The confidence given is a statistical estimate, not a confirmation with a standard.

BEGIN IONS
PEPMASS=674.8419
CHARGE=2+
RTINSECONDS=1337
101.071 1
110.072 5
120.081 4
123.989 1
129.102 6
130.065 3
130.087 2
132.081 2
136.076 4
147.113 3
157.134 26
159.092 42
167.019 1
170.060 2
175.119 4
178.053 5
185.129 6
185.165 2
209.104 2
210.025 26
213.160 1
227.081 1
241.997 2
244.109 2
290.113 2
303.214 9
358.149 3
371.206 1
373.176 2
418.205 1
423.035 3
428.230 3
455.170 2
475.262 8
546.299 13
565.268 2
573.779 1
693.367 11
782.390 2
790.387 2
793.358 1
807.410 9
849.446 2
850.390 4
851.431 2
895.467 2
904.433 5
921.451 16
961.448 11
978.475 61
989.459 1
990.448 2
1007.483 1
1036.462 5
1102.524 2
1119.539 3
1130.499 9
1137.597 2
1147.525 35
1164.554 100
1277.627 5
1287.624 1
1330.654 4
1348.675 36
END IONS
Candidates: {"AIWGNNFAGDRK": "99%"}
Chemical formula: C60H89N19O17 | Monoisotopic mass: 1347.6684 Da | Mass error: +0.6 ppm | Bonds covered: 10 of 11 | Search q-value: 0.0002 | Protein: Peptidase S8 and S53 subtilisin kexin sedolisin, putative (ACA1_223330, L8GSQ9) | Residues: 183-194 | Organism: Acanthamoeba castellanii
Peak labels: y10 = 1164.55, y9 = 978.48, imm W = 159.09, parent = 1348.68, y10-17 = 1147.53, a2 = 157.13, y8 = 921.45, y5 = 546.30, y6 = 693.37, y9-17 = 961.45, y2 = 303.21, y7 = 807.41, y4 = 475.26, y1-18 = 129.10, b2 = 185.13, y11 = 1277.63, y8-17 = 904.43, imm F = 120.08, y1 = 147.11, b4 = 428.23, WGN internal = 358.15, WG internal = 244.11, y7-17 = 790.39, y1-17 = 130.09, b3 = 371.21, y10-18^2 = 573.78

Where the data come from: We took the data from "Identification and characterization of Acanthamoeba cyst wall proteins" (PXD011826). The sample was taken from Acanthamoeba castellanii str. Neff. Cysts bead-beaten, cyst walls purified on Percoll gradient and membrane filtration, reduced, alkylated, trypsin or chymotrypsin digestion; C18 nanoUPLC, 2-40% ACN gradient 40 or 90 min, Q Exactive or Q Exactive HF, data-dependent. Conditions of this sample: strain: Neff; material: purified mature cyst walls. The digesting enzyme was trypsin.